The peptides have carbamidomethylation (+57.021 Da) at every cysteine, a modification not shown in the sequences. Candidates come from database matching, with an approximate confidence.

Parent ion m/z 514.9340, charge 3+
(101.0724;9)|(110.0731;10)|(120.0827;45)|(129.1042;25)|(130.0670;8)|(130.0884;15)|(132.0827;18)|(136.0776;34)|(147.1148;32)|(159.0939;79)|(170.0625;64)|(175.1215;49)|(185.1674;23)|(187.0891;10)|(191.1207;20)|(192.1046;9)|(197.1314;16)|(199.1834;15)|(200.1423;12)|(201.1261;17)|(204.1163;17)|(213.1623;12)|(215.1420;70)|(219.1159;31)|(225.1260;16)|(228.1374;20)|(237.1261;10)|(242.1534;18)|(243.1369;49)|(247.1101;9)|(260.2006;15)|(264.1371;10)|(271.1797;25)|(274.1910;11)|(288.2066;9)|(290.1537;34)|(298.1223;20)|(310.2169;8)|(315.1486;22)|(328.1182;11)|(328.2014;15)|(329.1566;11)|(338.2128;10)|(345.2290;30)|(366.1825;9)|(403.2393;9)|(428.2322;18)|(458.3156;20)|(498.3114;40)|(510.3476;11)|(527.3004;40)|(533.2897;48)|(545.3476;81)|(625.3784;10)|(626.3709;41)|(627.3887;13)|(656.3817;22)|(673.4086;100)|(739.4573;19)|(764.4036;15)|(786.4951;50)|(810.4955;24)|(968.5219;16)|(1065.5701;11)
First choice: WQYPN[+0.9840]DIDHILK (confidence 0.75)
Observed mass: 1541.780 Da
Annotated peaks: 101.0724 (immonium Q) | 110.0731 (immonium H) | 129.1042 (y1-H2O) | 130.0884 (y1-NH3) | 136.0776 (immonium Y) | 147.1148 (y1) | 159.0939 (immonium W) | 260.2006 (y2) | 298.1223 (b2-NH3) | 315.1486 (b2) | 328.1182 (internal-PN[+0.9840]D) | 366.1825 (internal-IDH) | 510.3476 (y4) | 533.2897 (y9²⁺) | 625.3784 (y5) | 968.5219 (y8) | 1065.5701 (y9)

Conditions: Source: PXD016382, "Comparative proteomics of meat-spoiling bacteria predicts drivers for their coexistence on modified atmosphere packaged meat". Recorded for this sample: material: bacterial cells; medium: meat simulation medium; time: exponential growth phase. Digestion enzyme: trypsin. The mass spectrometer used was Q Exactive HF-X, with HCD as the fragmentation method.